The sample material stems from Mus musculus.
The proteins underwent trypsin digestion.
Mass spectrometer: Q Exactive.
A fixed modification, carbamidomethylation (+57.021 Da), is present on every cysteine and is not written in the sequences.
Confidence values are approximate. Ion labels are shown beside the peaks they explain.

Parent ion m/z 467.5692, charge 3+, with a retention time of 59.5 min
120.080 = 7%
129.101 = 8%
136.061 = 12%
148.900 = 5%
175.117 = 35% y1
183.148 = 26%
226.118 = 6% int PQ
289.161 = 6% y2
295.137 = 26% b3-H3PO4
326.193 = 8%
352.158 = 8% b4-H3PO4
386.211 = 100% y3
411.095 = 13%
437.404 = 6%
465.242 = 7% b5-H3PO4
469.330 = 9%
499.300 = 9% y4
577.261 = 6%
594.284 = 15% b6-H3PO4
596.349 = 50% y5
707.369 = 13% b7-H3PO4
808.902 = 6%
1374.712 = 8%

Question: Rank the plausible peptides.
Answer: S[+79.9663]PQGLELPLPNR (99%)